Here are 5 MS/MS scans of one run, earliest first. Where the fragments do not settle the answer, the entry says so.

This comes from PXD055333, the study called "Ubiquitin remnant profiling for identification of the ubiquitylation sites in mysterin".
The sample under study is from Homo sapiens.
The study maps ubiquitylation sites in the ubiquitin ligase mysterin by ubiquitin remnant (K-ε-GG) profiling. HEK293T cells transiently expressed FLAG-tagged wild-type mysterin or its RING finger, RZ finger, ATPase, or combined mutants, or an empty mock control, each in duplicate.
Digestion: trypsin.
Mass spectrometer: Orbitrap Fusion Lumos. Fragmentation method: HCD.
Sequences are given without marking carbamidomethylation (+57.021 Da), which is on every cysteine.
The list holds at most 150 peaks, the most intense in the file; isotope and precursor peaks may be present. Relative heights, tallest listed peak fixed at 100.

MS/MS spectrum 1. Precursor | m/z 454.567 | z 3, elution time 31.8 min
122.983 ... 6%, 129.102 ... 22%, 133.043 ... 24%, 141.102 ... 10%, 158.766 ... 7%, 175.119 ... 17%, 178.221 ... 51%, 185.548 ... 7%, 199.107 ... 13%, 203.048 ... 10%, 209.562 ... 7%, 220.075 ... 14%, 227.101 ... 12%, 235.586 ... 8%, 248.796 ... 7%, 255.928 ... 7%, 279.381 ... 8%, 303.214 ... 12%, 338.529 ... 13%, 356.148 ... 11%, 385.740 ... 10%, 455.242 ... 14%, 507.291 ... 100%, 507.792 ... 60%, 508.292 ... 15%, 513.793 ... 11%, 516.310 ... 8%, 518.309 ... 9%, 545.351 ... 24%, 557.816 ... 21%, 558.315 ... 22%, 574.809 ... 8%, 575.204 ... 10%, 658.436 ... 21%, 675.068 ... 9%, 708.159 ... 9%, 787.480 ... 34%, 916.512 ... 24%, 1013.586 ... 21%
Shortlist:
1) CSTPEEIK[GG]KR (0.95)
Identified fragments:
175.119  y1
303.214  y2
545.351  y3
658.436  y4
787.480  y5
916.512  y6
1013.586  y7
507.291  y7 2+
338.529  y7 3+
557.816  y8 2+
133.043  a1
220.075  a2
199.107  int. TP
227.101  int. PE
356.148  int. PEE
507.792  y7 2+ isotope
508.292  y7 2+ 2nd isotope
558.315  y8 2+ isotope

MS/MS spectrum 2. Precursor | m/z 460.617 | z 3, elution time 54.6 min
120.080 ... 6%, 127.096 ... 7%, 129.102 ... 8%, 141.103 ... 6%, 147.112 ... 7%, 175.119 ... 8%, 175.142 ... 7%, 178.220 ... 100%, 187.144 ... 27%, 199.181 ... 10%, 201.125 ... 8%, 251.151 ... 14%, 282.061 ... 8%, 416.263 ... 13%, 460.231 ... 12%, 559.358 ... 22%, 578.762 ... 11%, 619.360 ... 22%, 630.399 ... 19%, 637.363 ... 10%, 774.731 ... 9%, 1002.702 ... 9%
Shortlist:
1) HLSVVTLAAK[GG]VK (0.90)
Identified fragments:
147.112  y1
559.358  y4
630.399  y5
251.151  b2
637.363  b6
129.102  y1-H2O
619.360  b6-H2O

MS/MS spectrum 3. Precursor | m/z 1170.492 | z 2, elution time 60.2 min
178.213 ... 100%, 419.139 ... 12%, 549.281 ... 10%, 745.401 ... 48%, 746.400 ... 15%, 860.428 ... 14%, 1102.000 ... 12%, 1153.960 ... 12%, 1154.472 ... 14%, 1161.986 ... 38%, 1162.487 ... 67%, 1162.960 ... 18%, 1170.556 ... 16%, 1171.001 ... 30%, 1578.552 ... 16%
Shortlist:
1) QFCFNCGENWHDPVK[GG]CK (0.55)
Identified fragments:
549.281  y3
745.401  y5
860.428  y6
419.139  b3-NH3
1578.552  b12-NH3
1161.986  precursor-NH3 2+
746.400  y5 isotope
1162.487  precursor-NH3 2+ isotope

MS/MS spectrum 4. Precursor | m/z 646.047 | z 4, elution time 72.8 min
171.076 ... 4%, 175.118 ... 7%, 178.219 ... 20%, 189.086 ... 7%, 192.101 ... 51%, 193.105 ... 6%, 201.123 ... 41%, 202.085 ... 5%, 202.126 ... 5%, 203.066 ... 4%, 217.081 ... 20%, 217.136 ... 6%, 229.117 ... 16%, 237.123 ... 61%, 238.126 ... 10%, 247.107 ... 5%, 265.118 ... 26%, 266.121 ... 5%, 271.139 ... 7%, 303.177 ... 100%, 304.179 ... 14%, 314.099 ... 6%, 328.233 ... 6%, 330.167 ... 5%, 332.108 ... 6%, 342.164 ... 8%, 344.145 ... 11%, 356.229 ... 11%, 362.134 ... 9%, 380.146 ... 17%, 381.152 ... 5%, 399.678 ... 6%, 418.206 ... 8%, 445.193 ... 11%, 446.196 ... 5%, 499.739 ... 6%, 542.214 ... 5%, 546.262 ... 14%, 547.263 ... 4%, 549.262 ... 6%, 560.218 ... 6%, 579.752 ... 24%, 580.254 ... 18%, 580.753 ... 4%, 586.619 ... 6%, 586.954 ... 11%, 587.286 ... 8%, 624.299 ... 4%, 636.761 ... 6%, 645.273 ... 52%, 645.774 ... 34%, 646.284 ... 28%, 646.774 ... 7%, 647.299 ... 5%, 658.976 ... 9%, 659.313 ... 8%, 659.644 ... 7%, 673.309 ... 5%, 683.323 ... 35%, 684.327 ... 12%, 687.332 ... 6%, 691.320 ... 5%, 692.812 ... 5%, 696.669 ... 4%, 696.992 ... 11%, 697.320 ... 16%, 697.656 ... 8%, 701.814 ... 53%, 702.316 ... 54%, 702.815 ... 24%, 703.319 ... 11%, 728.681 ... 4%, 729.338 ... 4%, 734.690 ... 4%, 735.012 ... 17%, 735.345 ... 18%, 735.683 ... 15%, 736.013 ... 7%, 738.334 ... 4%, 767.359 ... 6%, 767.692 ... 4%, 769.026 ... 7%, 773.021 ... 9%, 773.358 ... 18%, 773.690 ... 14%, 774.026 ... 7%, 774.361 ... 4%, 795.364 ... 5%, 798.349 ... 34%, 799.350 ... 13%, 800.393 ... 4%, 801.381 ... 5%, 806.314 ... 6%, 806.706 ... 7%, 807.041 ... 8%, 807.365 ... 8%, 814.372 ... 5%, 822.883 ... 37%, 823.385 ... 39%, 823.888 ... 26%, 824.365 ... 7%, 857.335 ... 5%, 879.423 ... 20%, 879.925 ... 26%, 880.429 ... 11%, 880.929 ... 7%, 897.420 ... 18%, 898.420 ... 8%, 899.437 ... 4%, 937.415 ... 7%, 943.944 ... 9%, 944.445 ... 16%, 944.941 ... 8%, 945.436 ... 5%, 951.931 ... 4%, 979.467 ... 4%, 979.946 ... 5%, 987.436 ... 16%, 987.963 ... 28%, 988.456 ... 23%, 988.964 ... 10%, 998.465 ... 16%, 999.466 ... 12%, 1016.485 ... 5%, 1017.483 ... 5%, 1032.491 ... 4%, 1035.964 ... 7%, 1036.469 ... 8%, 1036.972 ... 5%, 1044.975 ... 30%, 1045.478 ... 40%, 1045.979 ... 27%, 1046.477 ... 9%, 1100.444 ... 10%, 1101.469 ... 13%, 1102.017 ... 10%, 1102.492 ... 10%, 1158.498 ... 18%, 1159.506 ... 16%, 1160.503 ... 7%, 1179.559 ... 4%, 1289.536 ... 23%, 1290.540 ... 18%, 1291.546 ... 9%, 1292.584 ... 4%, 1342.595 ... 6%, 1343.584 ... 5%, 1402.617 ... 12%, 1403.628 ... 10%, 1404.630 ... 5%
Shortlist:
1) YTDLDSELK[GG]IMCTVDHQDQR (0.99)
Identified fragments:
175.118  y1
303.177  y2
418.206  y3
546.262  y4
683.323  y5
342.164  y5 2+
798.349  y6
399.678  y6 2+
897.420  y7
998.465  y8
499.739  y8 2+
1158.498  y9
579.752  y9 2+
1289.536  y10
1402.617  y11
701.814  y11 2+
822.883  y12 2+
879.423  y13 2+
586.619  y13 3+
943.944  y14 2+
1044.975  y16 2+
696.992  y16 3+
773.021  y18 3+
806.706  y19 3+
265.118  b2
380.146  b3
937.415  b8
1179.559  b9
636.761  y10-NH3 2+
692.812  y11-H2O 2+
814.372  y12-NH3 2+
1035.964  y16-H2O 2+
247.107  b2-H2O
362.134  b3-H2O
806.314  b7-H2O
237.123  a2
189.086  int. TD-CO
201.123  int. TV
203.066  int. DS
217.081  int. TD
229.117  int. DL
314.099  int. DSE-H2O
328.233  int. LK[GG]-CO
330.167  int. TDL
332.108  int. DSE
344.145  int. DLD
356.229  int. LK[GG]
381.152  int. DHQ
445.193  int. TDLD
647.299  int. K[GG]IMC
202.126  int. TV isotope
238.126  a2 isotope
266.121  b2 isotope
304.179  y2 isotope
446.196  int. TDLD isotope
547.263  y4 isotope
580.254  y9 2+ isotope
580.753  y9 2+ 2nd isotope
586.954  y13 3+ isotope
587.286  y13 3+ 2nd isotope
684.327  y5 isotope
697.320  y16 3+ isotope
697.656  y16 3+ 2nd isotope
702.316  y11 2+ isotope
702.815  y11 2+ 2nd isotope
703.319  y11 2+ 3rd isotope
773.358  y18 3+ isotope
773.690  y18 3+ 2nd isotope
774.026  y18 3+ 3rd isotope
799.350  y6 isotope
807.041  y19 3+ isotope
823.385  y12 2+ isotope
823.888  y12 2+ 2nd isotope
879.925  y13 2+ isotope
880.429  y13 2+ 2nd isotope
880.929  y13 2+ 3rd isotope
898.420  y7 isotope
944.445  y14 2+ isotope
944.941  y14 2+ 2nd isotope
945.436  y14 2+ 3rd isotope
999.466  y8 isotope
1036.469  y16-H2O 2+ isotope
1036.972  y16-H2O 2+ 2nd isotope
1045.478  y16 2+ isotope
1045.979  y16 2+ 2nd isotope
1046.477  y16 2+ 3rd isotope
1159.506  y9 isotope
1160.503  y9 2nd isotope
1290.540  y10 isotope
1291.546  y10 2nd isotope
1403.628  y11 isotope
1404.630  y11 2nd isotope

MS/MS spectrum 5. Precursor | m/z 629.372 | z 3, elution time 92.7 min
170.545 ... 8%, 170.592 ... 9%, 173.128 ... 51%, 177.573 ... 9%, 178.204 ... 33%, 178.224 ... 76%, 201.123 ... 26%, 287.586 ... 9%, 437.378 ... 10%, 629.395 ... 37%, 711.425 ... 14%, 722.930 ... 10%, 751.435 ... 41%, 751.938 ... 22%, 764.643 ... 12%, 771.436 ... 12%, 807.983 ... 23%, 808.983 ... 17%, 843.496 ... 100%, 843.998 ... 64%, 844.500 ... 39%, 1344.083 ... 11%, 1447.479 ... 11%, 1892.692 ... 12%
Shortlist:
1) TVALGHRLDIVFYLLR (0.90)
Identified fragments:
711.425  y5
722.930  y11 2+
751.435  y12 2+
807.983  y13 2+
843.496  y14 2+
201.123  b2
173.128  a2
751.938  y12 2+ isotope
843.998  y14 2+ isotope
844.500  y14 2+ 2nd isotope